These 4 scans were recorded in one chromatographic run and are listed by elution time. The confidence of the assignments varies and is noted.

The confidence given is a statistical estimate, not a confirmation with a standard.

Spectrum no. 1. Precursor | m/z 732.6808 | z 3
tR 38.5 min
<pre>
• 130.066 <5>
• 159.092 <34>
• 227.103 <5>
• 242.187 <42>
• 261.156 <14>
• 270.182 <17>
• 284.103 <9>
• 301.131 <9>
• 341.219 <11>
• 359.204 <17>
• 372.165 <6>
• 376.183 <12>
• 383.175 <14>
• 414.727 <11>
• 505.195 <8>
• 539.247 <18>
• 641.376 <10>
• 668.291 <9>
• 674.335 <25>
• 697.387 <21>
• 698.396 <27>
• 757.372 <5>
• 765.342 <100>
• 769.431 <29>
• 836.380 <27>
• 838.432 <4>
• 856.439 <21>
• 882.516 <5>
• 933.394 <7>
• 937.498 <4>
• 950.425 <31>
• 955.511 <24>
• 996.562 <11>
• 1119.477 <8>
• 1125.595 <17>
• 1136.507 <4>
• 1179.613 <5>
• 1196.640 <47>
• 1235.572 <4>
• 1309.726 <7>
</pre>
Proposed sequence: no peptide assigned

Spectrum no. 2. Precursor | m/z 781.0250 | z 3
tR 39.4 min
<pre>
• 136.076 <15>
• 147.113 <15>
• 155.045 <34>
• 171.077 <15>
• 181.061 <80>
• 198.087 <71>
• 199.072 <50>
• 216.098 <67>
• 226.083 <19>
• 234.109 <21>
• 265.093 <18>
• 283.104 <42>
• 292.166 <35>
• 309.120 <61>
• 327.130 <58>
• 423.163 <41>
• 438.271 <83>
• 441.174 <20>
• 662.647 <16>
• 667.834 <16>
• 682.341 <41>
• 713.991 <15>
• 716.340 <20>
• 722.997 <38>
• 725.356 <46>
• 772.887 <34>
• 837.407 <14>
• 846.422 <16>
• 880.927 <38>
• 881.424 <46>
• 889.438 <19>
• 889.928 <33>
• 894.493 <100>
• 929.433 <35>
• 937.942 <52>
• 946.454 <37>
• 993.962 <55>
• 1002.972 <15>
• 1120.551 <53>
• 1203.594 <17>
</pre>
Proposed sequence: not identified

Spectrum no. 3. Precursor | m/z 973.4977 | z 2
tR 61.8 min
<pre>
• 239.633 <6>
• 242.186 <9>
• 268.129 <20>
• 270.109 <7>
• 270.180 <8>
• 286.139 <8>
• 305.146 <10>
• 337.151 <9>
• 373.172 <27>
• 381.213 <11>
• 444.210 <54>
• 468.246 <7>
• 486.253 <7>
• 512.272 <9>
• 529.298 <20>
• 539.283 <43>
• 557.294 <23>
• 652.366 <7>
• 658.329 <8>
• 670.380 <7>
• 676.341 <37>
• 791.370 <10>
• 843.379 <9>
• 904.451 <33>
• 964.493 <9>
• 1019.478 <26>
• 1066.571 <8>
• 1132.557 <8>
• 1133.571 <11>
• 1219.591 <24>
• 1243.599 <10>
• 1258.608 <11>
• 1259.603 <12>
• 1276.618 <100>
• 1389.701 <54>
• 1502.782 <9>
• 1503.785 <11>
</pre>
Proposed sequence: not identified

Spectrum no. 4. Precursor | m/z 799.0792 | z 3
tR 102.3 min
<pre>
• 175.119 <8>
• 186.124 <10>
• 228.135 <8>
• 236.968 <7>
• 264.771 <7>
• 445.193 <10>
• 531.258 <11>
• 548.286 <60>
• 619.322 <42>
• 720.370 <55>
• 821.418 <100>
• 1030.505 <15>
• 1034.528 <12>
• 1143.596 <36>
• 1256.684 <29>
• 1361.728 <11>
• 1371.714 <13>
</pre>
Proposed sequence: no confident match

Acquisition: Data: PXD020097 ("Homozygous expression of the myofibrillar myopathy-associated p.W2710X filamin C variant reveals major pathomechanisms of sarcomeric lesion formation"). The sample material stems from Mus musculus. Sample conditions: material: soleus muscle fiber sarcoplasm, laser-microdissected; extract: tryptic digest. The protease used was trypsin. These spectra were measured on Q Exactive.